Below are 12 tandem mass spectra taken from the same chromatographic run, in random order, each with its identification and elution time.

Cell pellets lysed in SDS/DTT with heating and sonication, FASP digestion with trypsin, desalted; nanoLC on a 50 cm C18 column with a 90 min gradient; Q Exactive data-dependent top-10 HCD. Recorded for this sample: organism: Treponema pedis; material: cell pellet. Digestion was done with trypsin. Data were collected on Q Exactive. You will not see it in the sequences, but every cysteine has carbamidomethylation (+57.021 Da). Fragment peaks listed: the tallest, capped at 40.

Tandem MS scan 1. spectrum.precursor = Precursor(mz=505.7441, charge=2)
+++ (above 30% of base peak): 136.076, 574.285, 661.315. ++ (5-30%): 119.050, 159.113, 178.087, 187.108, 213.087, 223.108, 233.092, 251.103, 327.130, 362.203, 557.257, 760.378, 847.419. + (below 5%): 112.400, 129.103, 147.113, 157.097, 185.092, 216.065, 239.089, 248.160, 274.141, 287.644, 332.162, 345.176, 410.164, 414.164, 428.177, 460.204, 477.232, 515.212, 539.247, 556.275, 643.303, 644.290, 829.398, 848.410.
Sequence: YSVSPDNTK
Reliability: 0.99
Peak identities: [(147.11, "y1+"), (248.16, "y2+"), (362.20, "y3+"), (477.23, "y4+"), (574.29, "y5+"), (287.64, "y5++"), (661.32, "y6+"), (760.38, "y7+"), (847.42, "y8+"), (251.10, "b2+"), (129.10, "y1-H2O+"), (345.18, "y3-NH3+"), (460.20, "y4-NH3+"), (556.28, "y5-H2O+"), (557.26, "y5-NH3+"), (643.30, "y6-H2O+"), (644.29, "y6-NH3+"), (829.40, "y8-H2O+"), (233.09, "b2-H2O+"), (332.16, "b3-H2O+"), (223.11, "a2+"), (157.10, "internal SP-CO"), (159.11, "internal SV-CO"), (185.09, "internal SP"), (187.11, "internal SV"), (213.09, "internal PD"), (274.14, "internal SVS"), (327.13, "internal PDN"), (414.16, "internal SPDN"), (428.18, "internal PDNT"), (136.08, "imm Y")]
tR = 20.5 min

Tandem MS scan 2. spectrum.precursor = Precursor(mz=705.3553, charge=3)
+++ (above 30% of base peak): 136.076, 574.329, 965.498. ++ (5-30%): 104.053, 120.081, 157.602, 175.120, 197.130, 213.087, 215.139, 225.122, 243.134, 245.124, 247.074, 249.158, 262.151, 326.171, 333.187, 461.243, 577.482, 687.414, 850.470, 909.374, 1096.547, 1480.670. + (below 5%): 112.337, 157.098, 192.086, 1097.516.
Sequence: ELISSPDLYMDYILQASR
Reliability: 0.99
Peak identities: [(175.12, "y1+"), (262.15, "y2+"), (333.19, "y3+"), (461.24, "y4+"), (574.33, "y5+"), (687.41, "y6+"), (850.47, "y7+"), (965.50, "y8+"), (1096.55, "y9+"), (243.13, "b2+"), (245.12, "y2-NH3+"), (225.12, "b2-H2O+"), (215.14, "a2+"), (213.09, "internal PD"), (247.07, "internal MD"), (326.17, "internal PDL"), (104.05, "imm M"), (136.08, "imm Y")]
tR = 74.6 min

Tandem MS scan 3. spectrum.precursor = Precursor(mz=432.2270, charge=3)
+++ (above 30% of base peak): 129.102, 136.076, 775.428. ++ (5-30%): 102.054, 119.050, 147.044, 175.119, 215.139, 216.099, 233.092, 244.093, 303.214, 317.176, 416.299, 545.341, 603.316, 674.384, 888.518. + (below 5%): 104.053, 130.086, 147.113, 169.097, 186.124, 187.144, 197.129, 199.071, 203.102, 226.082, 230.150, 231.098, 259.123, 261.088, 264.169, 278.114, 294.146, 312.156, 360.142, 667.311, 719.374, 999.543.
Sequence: YNELTEELKR
Reliability: 0.99
Peak identities: [(175.12, "y1+"), (303.21, "y2+"), (416.30, "y3+"), (545.34, "y4+"), (674.38, "y5+"), (775.43, "y6+"), (888.52, "y7+"), (278.11, "b2+"), (264.17, "y4-H2O++"), (999.54, "y8-H2O+"), (261.09, "b2-NH3+"), (187.14, "internal LT-CO"), (197.13, "internal LT-H2O"), (203.10, "internal TE-CO"), (215.14, "internal LT"), (216.10, "internal NE-CO"), (226.08, "internal NE-H2O"), (231.10, "internal TE"), (244.09, "internal NE"), (360.14, "internal TEE"), (102.05, "imm E"), (136.08, "imm Y")]
tR = 31.6 min

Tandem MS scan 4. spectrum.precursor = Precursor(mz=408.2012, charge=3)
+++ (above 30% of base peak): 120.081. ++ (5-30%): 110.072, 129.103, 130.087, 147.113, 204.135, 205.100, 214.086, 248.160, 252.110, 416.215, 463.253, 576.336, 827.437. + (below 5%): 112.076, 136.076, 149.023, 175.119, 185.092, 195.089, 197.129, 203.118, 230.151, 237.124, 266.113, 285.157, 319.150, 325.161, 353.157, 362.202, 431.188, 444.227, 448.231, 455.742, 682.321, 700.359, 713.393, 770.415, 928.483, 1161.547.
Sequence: FM[Oxidation]TGGHITNTK
Reliability: 0.99
Peak identities: [(147.11, "y1+"), (248.16, "y2+"), (362.20, "y3+"), (463.25, "y4+"), (576.34, "y5+"), (713.39, "y6+"), (770.42, "y7+"), (827.44, "y8+"), (928.48, "y9+"), (129.10, "y1-H2O+"), (130.09, "y1-NH3+"), (230.15, "y2-H2O+"), (455.74, "y9-H2O++"), (195.09, "internal GH"), (252.11, "internal GGH"), (353.16, "internal TGGH"), (110.07, "imm H"), (120.08, "imm F")]
tR = 24.6 min

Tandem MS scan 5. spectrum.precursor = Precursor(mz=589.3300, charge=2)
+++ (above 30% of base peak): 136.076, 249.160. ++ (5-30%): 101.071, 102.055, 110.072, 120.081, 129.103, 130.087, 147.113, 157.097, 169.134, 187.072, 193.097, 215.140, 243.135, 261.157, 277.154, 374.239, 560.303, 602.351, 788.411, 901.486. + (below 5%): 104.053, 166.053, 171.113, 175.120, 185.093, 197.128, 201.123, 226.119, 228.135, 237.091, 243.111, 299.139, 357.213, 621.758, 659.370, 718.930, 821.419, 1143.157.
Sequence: LYLEVGELNK
Reliability: 0.99
Peak identities: [(147.11, "y1+"), (261.16, "y2+"), (374.24, "y3+"), (560.30, "y5+"), (659.37, "y6+"), (788.41, "y7+"), (277.15, "b2+"), (129.10, "y1-H2O+"), (130.09, "y1-NH3+"), (357.21, "y3-NH3+"), (249.16, "a2+"), (157.10, "internal VG"), (187.07, "internal GE"), (215.14, "internal LE-CO"), (228.14, "internal LN"), (243.14, "internal LE"), (102.06, "imm E"), (136.08, "imm Y")]
tR = 46.4 min

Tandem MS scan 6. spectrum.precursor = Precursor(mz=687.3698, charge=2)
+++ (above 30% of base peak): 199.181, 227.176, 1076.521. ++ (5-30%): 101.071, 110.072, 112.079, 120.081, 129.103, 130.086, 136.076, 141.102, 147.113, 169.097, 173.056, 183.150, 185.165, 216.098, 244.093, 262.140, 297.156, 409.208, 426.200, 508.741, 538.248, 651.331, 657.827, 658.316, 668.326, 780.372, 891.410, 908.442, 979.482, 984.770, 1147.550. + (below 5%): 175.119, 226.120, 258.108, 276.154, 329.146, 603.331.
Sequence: LIAPAQEIEFDK
Reliability: 0.99
Peak identities: [(147.11, "y1+"), (262.14, "y2+"), (409.21, "y3+"), (538.25, "y4+"), (651.33, "y5+"), (780.37, "y6+"), (908.44, "y7+"), (979.48, "y8+"), (1076.52, "y9+"), (1147.55, "y10+"), (227.18, "b2+"), (129.10, "y1-H2O+"), (130.09, "y1-NH3+"), (891.41, "y7-NH3+"), (199.18, "a2+"), (141.10, "internal AP-CO"), (169.10, "internal AP"), (258.11, "internal QE"), (297.16, "internal PAQ"), (329.15, "internal AQE"), (426.20, "internal PAQE"), (668.33, "internal PAQEIE"), (101.07, "imm Q"), (120.08, "imm F")]
tR = 46.9 min

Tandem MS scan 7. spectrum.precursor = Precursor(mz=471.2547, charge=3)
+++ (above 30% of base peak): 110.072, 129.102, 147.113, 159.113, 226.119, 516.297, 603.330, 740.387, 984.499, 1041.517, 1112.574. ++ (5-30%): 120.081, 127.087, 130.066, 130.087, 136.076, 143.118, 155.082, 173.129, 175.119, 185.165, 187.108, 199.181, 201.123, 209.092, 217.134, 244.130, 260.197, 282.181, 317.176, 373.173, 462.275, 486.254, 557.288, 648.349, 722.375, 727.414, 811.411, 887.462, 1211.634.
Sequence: LSVAGPFHSPLMR
Reliability: 0.99
Peak identities: [(175.12, "y1+"), (516.30, "y4+"), (603.33, "y5+"), (740.39, "y6+"), (887.46, "y7+"), (984.50, "y8+"), (1041.52, "y9+"), (1112.57, "y10+"), (1211.63, "y11+"), (201.12, "b2+"), (722.38, "y6-H2O+"), (282.18, "b3-H2O+"), (173.13, "a2+"), (127.09, "internal GP-CO"), (155.08, "internal GP"), (159.11, "internal SV-CO"), (187.11, "internal SV"), (226.12, "internal AGP"), (110.07, "imm H"), (120.08, "imm F")]
tR = 48.9 min

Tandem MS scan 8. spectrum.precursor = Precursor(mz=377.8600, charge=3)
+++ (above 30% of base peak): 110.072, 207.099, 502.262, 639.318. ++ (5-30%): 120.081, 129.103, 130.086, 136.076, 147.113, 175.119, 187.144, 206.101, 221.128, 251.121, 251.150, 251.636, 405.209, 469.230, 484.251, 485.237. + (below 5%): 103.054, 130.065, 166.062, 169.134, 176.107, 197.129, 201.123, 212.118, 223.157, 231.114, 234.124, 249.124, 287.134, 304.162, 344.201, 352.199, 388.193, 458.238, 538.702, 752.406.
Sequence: MFTLHPTER
Reliability: 0.99
Peak identities: [(175.12, "y1+"), (304.16, "y2+"), (405.21, "y3+"), (502.26, "y4+"), (251.64, "y4++"), (639.32, "y5+"), (752.41, "y6+"), (287.13, "y2-NH3+"), (484.25, "y4-H2O+"), (485.24, "y4-NH3+"), (251.12, "a2+"), (221.13, "internal FT-CO"), (223.16, "internal LH-CO"), (231.11, "internal FT-H2O"), (249.12, "internal FT"), (251.15, "internal LH"), (352.20, "internal TLH"), (110.07, "imm H"), (120.08, "imm F")]
tR = 33.6 min

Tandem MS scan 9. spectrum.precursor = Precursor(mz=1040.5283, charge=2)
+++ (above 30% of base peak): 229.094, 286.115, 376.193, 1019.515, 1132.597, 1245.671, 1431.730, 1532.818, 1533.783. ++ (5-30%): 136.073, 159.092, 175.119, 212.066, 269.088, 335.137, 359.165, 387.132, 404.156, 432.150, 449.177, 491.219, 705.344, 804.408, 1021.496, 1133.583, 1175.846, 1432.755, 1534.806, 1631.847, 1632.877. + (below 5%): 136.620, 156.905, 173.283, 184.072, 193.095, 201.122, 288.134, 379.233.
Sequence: NNGYVTWILGSAVTLDGGSR
Reliability: 0.99
Peak identities: [(175.12, "y1+"), (376.19, "y4+"), (491.22, "y5+"), (705.34, "y7+"), (804.41, "y8+"), (1019.52, "y11+"), (1132.60, "y12+"), (1245.67, "y13+"), (1431.73, "y14+"), (1532.82, "y15+"), (1631.85, "y16+"), (229.09, "b2+"), (286.12, "b3+"), (449.18, "b4+"), (359.17, "y4-NH3+"), (212.07, "b2-NH3+"), (269.09, "b3-NH3+"), (432.15, "b4-NH3+"), (201.12, "internal VT"), (288.13, "internal TW"), (335.14, "internal NGY"), (136.07, "imm Y"), (159.09, "imm W")]
tR = 70.2 min

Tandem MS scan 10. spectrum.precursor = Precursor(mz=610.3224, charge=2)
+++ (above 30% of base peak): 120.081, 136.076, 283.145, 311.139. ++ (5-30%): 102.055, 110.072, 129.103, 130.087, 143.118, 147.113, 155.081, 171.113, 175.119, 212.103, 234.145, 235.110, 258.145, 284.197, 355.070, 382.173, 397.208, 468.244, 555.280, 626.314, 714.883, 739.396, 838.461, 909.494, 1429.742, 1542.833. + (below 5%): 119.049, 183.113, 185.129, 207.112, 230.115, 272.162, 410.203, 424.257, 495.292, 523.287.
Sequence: FYAVIASAYSK
Reliability: 0.99
Peak identities: [(147.11, "y1+"), (234.15, "y2+"), (397.21, "y3+"), (468.24, "y4+"), (555.28, "y5+"), (626.31, "y6+"), (739.40, "y7+"), (838.46, "y8+"), (909.49, "y9+"), (311.14, "b2+"), (382.17, "b3+"), (129.10, "y1-H2O+"), (130.09, "y1-NH3+"), (283.15, "a2+"), (143.12, "internal AV-CO"), (171.11, "internal AV"), (185.13, "internal IA"), (207.11, "internal YA-CO"), (212.10, "internal ASA-H2O"), (230.12, "internal ASA"), (235.11, "internal YA"), (272.16, "internal IAS"), (284.20, "internal AVI"), (120.08, "imm F"), (136.08, "imm Y")]
tR = 44.9 min

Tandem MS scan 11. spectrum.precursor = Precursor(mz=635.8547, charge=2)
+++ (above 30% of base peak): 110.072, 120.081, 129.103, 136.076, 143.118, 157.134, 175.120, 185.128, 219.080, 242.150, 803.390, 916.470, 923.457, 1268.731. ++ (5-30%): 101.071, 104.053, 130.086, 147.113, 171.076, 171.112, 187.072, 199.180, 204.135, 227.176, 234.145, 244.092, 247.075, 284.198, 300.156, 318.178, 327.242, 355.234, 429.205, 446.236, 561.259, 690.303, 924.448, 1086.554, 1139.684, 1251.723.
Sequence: ALGIILEDQNGK
Reliability: 0.99
Peak identities: [(147.11, "y1+"), (204.14, "y2+"), (318.18, "y3+"), (446.24, "y4+"), (561.26, "y5+"), (690.30, "y6+"), (803.39, "y7+"), (916.47, "y8+"), (185.13, "b2+"), (242.15, "b3+"), (355.23, "b4+"), (129.10, "y1-H2O+"), (130.09, "y1-NH3+"), (429.21, "y4-NH3+"), (157.13, "a2+"), (327.24, "a4+"), (143.12, "internal LG-CO"), (171.11, "internal LG"), (199.18, "internal II-CO"), (227.18, "internal II"), (244.09, "internal DQ"), (284.20, "internal LGI"), (101.07, "imm Q")]
tR = 44.3 min

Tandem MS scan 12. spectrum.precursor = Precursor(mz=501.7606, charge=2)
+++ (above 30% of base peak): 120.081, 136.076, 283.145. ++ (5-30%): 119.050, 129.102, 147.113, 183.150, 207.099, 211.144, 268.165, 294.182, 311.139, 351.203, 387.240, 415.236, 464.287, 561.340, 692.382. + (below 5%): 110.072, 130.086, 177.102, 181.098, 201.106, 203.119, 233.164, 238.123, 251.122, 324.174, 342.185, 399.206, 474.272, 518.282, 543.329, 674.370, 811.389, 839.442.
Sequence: YFMPIGFK
Reliability: 0.99
Peak identities: [(147.11, "y1+"), (294.18, "y2+"), (351.20, "y3+"), (464.29, "y4+"), (561.34, "y5+"), (692.38, "y6+"), (839.44, "y7+"), (311.14, "b2+"), (129.10, "y1-H2O+"), (130.09, "y1-NH3+"), (283.15, "a2+"), (183.15, "internal PI-CO"), (211.14, "internal PI"), (268.17, "internal PIG"), (342.19, "internal MPI"), (399.21, "internal MPIG"), (415.24, "internal PIGF"), (120.08, "imm F"), (136.08, "imm Y")]
tR = 53.7 min